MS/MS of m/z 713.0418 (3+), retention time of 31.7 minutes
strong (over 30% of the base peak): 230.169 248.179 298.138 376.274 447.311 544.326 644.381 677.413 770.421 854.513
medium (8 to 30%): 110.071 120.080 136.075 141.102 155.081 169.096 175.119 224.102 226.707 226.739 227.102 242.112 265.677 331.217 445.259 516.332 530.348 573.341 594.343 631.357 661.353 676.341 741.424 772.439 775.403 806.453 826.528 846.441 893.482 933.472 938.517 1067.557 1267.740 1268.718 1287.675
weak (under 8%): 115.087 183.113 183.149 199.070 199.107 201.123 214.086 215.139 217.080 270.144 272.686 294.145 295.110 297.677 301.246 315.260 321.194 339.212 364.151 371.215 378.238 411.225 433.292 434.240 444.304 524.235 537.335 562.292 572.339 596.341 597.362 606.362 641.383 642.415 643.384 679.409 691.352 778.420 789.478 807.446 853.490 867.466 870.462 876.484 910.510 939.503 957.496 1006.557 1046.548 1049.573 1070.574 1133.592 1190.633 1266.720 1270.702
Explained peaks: 376.274 (y1 +K(+229.16)); 447.311 (y2 +A); 594.343 (y3 +M(+15.99)); 297.677 (y3^2+); 741.424 (y4 +F); 371.215 (y4^2+); 870.462 (y5 +E); 957.496 (y6 +S); 1070.574 (y7 +L); 331.217 (b1 +(+229.16)-T); 445.259 (b2 +N); 544.326 (b3 +V); 641.383 (b4 +P); 770.421 (b5 +E); 867.466 (b6 +P); 938.517 (b7 +A); 1067.557 (b8 +E); 530.348 (y3-CH4SO); 265.677 (y3-CH4SO^2+); 677.413 (y4-CH4SO); 339.212 (y4-CH4SO^2+); 806.453 (y5-CH4SO); 893.482 (y6-CH4SO); 939.503 (y6-H2O); 516.332 (a3); 910.510 (a7); 298.138 (internal EPA); 364.151 (internal SEF); 411.225 (internal PAEL); 524.235 (internal PEPAE); 120.080 (imm(F)); 230.169 (tag ion); 807.446 (y5-CH4SO 13C)
Peptide call: (+229.16)-TNVPEPAELSEFM(+15.99)AK(+229.16)
Probability: 99%
Modifications: a TMT 6/10/11-plex tag on the N-terminus, oxidation on M13 and a TMT 6/10/11-plex tag on K15
Formula: C89[13C]8H155N19[15N]2O30S
Calculated mass: 2136.1179 Da
Error: -6.7 ppm
Intensity explained: 53%
Observed mass: 2136.104 Da

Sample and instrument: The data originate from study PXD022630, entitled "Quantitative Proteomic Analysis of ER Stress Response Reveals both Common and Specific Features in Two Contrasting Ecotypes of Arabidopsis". The sample was sourced from Arabidopsis thaliana. Recorded for this sample: material: whole seedlings. Cleavage enzyme: trypsin. Acquisition: HCD on Q Exactive.